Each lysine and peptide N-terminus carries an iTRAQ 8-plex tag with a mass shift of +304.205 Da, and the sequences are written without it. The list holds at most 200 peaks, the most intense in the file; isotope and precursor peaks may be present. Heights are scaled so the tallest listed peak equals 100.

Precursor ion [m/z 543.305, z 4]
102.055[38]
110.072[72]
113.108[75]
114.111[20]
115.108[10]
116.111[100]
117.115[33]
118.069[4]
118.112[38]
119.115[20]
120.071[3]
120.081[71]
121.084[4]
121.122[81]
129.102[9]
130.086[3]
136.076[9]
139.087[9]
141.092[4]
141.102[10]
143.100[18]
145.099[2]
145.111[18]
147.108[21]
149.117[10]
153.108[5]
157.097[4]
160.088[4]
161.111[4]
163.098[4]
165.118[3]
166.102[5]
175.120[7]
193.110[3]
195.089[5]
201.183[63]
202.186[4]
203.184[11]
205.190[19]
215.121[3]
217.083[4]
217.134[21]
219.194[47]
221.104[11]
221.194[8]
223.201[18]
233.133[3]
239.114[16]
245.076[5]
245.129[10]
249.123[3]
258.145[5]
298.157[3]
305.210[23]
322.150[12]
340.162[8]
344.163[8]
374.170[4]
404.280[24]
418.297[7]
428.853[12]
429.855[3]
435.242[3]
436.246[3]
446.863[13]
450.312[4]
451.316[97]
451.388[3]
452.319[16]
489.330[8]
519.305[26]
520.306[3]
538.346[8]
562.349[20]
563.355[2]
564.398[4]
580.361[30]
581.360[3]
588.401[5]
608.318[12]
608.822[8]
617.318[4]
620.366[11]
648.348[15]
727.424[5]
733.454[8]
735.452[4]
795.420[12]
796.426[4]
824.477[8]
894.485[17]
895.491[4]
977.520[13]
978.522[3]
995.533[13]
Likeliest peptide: VDEFVTHTLPFEK
How sure: 0.99
Close rivals: none
Mods: only the fixed ones; Formula: C87[13C]14H156N22[15N]2O28; Calculated monoisotopic mass: 2169.1931 Da; Matched intensity: 59%; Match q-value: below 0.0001; Precursor neutral mass: 2169.191 Da
Annotated peaks:
102.055  imm(E)
110.072  imm(H)
113.108  tag reporter
114.111  tag reporter
115.108  tag reporter
116.111  tag reporter
117.115  tag reporter
118.112  tag reporter
119.115  tag reporter
121.122  tag reporter
305.210  tag ion
322.150  int(THT-H2O)
340.162  int(THT)
374.170  int(PFE)
404.280  b1
451.316  y1
452.319  y1+i
519.305  b2
520.306  b2+i
562.349  y2-H2O
563.355  y2-H2O+i
580.361  y2
581.360  y2+i
608.318  b8-H2O^2
608.822  b8-H2O^2+i
617.318  b8^2
648.348  b3
727.424  y3
795.420  b4
796.426  b4+i
824.477  y4
894.485  b5
895.491  b5+i
977.520  b6-H2O
978.522  b6-H2O+i
995.533  b6

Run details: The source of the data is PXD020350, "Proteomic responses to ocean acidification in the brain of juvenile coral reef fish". Source species: Acanthochromis polyacanthus. Whole brain proteins from AllPrep flow-through, acetone precipitated, urea lysis, trypsin digestion, Sep-Pak desalting, iTRAQ 8-plex labelling of pooled samples, SCX fractionation into 15 fractions, nanoLC-MS/MS on Q Exactive HF, positive mode, top-10 HCD, three technical replicates. Conditions of this sample: material: whole brain; time: juvenile, 5 weeks old; extract: protein, tryptic peptides, SCX fractionated; mixed channels: control and elevated CO2 (short-term, long-term, inter-generational) for sensitive and tolerant parental phenotypes. Proteolysis was carried out with trypsin. Instrument: Q Exactive HF.